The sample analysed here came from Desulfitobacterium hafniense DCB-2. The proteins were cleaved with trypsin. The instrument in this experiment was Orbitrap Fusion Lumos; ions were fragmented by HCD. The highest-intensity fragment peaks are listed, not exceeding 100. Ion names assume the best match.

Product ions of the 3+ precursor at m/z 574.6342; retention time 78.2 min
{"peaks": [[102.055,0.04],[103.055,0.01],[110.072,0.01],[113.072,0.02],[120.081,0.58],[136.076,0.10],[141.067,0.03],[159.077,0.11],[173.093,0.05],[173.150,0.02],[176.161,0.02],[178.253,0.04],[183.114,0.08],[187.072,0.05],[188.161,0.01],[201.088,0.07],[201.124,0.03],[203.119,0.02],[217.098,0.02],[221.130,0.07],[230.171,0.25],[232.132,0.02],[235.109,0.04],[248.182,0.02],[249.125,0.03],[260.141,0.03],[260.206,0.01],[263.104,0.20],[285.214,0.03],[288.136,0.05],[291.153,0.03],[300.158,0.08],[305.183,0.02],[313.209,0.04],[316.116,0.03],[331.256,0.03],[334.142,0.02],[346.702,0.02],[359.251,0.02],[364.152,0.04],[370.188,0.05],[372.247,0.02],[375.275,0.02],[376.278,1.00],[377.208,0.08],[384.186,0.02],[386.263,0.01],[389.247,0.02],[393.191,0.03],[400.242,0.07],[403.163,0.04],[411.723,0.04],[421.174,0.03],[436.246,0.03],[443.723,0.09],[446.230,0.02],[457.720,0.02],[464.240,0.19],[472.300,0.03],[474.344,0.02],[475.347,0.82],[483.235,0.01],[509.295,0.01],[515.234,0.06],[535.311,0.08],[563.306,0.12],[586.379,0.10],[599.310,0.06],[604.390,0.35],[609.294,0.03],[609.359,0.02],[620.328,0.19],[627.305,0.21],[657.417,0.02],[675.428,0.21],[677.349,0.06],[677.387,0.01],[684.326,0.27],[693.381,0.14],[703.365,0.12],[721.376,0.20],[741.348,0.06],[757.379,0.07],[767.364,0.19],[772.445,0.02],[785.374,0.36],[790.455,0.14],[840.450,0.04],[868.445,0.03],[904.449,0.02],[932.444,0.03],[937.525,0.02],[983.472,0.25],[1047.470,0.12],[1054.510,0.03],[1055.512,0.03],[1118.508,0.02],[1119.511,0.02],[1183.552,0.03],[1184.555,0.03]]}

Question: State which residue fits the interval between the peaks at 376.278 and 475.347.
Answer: Here the gap is 99.069, a match for valine (V) with its residue mass of 99.068.

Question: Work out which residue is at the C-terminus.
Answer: Lysine, written K.

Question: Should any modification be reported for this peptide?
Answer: Yes, it bears a TMT 6/10/11-plex tag on the N-terminus, oxidation on M1 and a TMT 6/10/11-plex tag on K11.

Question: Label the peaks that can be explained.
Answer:
* 376.278 = y1
* 475.347 = y2
* 604.390 = y3
* 675.428 = y4
* 790.455 = y5
* 937.525 = y6
* 377.208 = b1
* 464.240 = b2
* 627.305 = b3
* 684.326 = b4
* 785.374 = b5
* 932.444 = b6
* 1047.470 = b7
* 1118.508 = b8
* 359.251 = y1-NH3
* 586.379 = y3-H2O
* 657.417 = y4-H2O
* 772.445 = y5-H2O
* 400.242 = b2-CH4SO
* 446.230 = b2-H2O
* 563.306 = b3-CH4SO
* 609.294 = b3-H2O
* 620.328 = b4-CH4SO
* 721.376 = b5-CH4SO
* 767.364 = b5-H2O
* 868.445 = b6-CH4SO
* 983.472 = b7-CH4SO
* 1054.510 = b8-CH4SO
* 1183.552 = b9-CH4SO
* 436.246 = a2
* 599.310 = a3
* 757.379 = a5
* 904.449 = a6
* 141.067 = internal GT-H2O
* 159.077 = internal GT
* 173.093 = internal AE-CO
* 187.072 = internal DA
* 201.088 = internal AE
* 221.130 = internal TF-CO
* 235.109 = internal FD-CO
* 249.125 = internal TF
* 263.104 = internal FD
* 300.158 = internal AEV
* 316.116 = internal DAE
* 334.142 = internal FDA
* 364.152 = internal TFD
* 421.174 = internal GTFD
* 102.055 = Imm-E
* 120.081 = Imm-F
* 136.076 = Imm-Y
* 230.171 = tag ion
* 1055.512 = b8-CH4SO 13C
* 1119.511 = b8 13C
* 1184.555 = b9-CH4SO 13C

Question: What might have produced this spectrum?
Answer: [TMT6plex]-M[Oxidation]SYGTFDAEVK[TMT6plex], probability 99%

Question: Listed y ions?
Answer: y1, y2, y3, y4, y5 and y6.

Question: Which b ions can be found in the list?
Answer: b1, b2, b3, b4, b5, b6, b7 and b8.

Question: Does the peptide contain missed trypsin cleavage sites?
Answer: None were missed.

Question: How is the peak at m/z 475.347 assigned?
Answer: The identity of the m/z 475.347 peak is y2: the last 2 residues (VK), charge 1+.